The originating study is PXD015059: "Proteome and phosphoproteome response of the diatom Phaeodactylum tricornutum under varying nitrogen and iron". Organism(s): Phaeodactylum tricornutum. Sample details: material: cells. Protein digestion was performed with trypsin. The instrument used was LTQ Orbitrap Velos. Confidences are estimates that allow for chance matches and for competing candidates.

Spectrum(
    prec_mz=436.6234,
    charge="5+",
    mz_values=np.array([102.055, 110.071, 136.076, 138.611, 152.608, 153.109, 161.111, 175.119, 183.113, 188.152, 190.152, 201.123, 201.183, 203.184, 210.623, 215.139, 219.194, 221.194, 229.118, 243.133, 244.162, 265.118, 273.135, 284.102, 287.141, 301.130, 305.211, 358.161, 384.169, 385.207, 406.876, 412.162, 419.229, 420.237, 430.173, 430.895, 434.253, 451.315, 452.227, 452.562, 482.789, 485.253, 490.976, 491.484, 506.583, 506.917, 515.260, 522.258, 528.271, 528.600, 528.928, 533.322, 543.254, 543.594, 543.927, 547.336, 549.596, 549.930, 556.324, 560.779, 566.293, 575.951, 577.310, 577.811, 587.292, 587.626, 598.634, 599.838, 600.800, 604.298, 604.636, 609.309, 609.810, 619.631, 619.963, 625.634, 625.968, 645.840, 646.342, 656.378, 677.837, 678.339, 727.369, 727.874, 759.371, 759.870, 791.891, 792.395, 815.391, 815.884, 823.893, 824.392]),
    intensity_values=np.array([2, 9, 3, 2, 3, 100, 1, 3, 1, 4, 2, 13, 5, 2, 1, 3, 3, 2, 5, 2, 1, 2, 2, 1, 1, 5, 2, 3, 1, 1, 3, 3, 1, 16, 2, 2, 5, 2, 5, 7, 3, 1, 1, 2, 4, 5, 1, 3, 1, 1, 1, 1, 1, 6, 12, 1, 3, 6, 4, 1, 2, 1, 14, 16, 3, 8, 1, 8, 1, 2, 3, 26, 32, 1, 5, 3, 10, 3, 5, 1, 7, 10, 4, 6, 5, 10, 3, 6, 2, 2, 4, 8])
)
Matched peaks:
m/z 175.119: y1 +R
m/z 560.779: y8(2+)
m/z 609.309: y9(2+) +P
m/z 677.837: y10(2+) +H
m/z 452.227: y10(3+)
m/z 759.371: y11(2+) +Y
m/z 506.583: y11(3+)
m/z 823.893: y12(2+) +E
m/z 549.596: y12(3+)
m/z 587.292: y13(3+) +L
m/z 420.237: b1 +(+304.21)-D
m/z 533.322: b2 +L
m/z 577.310: y9-CH4SO(2+)
m/z 600.800: y9-NH3(2+)
m/z 645.840: y10-CH4SO(2+)
m/z 727.369: y11-CH4SO(2+)
m/z 791.891: y12-CH4SO(2+)
m/z 577.811: b7-H2O(2+)
m/z 412.162: internal-EYH-H2O
m/z 430.173: internal-EYH
m/z 543.254: internal-LEYH
m/z 102.055: immonium E
m/z 110.071: immonium H
m/z 136.076: immonium Y
m/z 305.211: cleaved tag
m/z 452.562: y10(3+) isotope
m/z 506.917: y11(3+) isotope
m/z 549.930: y12(3+) isotope
m/z 609.810: y9(2+) isotope
m/z 646.342: y10-CH4SO(2+) isotope
m/z 678.339: y10(2+) isotope
m/z 727.874: y11-CH4SO(2+) isotope
Sequence: (+304.21)-DLEYHPLRDEM(+15.99)WVR
Match probability: 0.99
PTMs: an iTRAQ 8-plex tag on the N-terminus and oxidation on M11 | Elemental formula: C90[13C]7H147N26[15N]O28S | Calculated mass: 2178.0835 Da | Share of listed intensity explained: 42% | Protein match: Iron starvation induced protein (ISIP1, B7GA90) | Protein positions: 128-141 | Protein's organism: Phaeodactylum tricornutum | Neutral mass: 2178.081 Da | Order not shown by the fragments: L7-V13